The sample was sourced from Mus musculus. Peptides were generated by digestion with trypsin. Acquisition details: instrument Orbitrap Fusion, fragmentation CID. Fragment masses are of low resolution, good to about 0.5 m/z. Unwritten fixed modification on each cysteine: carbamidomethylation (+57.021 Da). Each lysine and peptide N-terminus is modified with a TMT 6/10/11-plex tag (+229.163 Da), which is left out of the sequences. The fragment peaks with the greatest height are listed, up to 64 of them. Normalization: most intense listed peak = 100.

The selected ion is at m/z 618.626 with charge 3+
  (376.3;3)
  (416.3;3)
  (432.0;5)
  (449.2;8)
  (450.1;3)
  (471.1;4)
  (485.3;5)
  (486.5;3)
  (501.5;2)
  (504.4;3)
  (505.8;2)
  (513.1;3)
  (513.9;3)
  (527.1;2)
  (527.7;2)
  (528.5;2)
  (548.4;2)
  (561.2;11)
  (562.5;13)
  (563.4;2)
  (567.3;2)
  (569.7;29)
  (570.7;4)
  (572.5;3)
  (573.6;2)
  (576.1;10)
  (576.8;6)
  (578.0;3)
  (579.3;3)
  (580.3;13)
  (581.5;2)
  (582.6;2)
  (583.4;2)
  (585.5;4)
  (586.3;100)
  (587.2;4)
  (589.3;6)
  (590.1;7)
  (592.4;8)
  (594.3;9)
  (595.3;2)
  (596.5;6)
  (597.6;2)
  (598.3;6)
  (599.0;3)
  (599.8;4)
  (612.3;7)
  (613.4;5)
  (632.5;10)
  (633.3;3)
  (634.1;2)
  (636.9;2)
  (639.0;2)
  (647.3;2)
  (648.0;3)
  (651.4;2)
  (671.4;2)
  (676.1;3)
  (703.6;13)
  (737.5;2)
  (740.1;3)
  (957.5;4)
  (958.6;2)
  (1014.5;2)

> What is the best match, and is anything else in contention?
ADS[Phospho]VCDGHAAGQK (prob. 99%)

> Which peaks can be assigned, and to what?
- y1, 376.3
- y2, 504.4
- y3, 561.2
- y4, 632.5
- y5, 703.6
- b2, 416.3
- b6, 957.5
- b8++, 576.1
- b3-H3PO4, 485.3
- b10-H3PO4++, 598.3
- precursor-H3PO4+++, 586.3
- y4 M+1, 633.3
- b6 M+1, 958.6

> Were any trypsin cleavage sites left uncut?
There are none.

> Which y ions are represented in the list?
y1, y2, y3, y4 and y5.